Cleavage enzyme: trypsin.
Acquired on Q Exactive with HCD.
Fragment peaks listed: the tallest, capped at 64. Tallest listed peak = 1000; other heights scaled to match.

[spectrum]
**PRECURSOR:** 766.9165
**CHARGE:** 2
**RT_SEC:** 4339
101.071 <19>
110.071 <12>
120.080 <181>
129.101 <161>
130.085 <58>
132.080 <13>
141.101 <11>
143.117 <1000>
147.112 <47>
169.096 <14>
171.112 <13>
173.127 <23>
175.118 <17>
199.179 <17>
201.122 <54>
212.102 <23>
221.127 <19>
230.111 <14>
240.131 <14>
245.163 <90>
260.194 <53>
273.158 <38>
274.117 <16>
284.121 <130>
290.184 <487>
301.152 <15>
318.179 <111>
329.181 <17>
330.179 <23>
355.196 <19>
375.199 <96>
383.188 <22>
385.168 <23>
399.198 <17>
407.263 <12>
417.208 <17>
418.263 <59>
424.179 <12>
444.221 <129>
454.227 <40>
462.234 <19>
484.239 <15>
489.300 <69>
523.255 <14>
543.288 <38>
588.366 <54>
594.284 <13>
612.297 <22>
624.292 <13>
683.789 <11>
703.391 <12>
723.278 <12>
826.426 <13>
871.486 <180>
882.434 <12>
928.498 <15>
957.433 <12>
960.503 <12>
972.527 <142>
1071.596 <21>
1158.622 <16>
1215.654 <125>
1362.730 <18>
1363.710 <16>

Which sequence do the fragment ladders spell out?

The neutral mass of the precursor (m/z 766.9165, 2+) is 1531.818 Da.

In the y series, reading runs from the C-terminus and begins at water plus a proton (19.018):
y1 147.112: +128.094 = K
y2 260.194: +113.082 = L/I
y4 418.263: +158.069 = a gap that could be A + S, or G + T
y5 489.300: +71.037 = A
y6 588.366: +99.066 = V
y7 703.391: +115.025 = D
y9 871.486: +168.095 = a gap that could be A + P
y10 972.527: +101.041 = T
y11 1071.596: +99.069 = V
y12 1158.622: +87.026 = S
y13 1215.654: +57.032 = G
y14 1362.730: +147.076 = F
Going from the last y ion to the whole peptide (MH+): 170.10 = L/I with the terminal +57.02

Series: b; read from: N-terminus; start: a proton (1.007):
b1 171.112: +170.105 = L/I with the terminal +57.02
b2 318.179: +147.067 = F
b3 375.199: +57.020 = G
b4 462.234: +87.035 = S

Together the steps give [Carbamidomethyl]-LFGSVT<168.095>DVA<158.069>LK, with each open stretch written as its mass. L stands for leucine or isoleucine, which have the same mass.

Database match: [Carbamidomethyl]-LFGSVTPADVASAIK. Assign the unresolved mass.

Gap 168.095 -> PA (168.090)
Gap 158.069 -> SA (158.069)
Whole peptide: calculated 1531.825 Da, measured 1531.818.

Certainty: high
Peak labels: 147.11 y1, 260.19 y2, 418.26 y4, 489.30 y5, 588.37 y6, 703.39 y7, 871.49 y9, 972.53 y10, 1071.60 y11, 1158.62 y12, 1215.65 y13, 1362.73 y14, 171.11 b1, 318.18 b2, 375.20 b3, 462.23 b4, 129.10 y1-H2O, 130.09 y1-NH3, 444.22 b4-H2O, 543.29 b5-H2O, 143.12 a1, 290.18 a2, 141.10 PA-CO internal, 169.10 PA internal, 173.13 VT-CO internal, 201.12 VT internal, 212.10 ASA-H2O internal, 230.11 ASA internal, 284.12 PAD internal, 329.18 VASA internal, 383.19 PADV internal, 385.17 TPAD internal, 454.23 PADVA internal, 120.08 imm F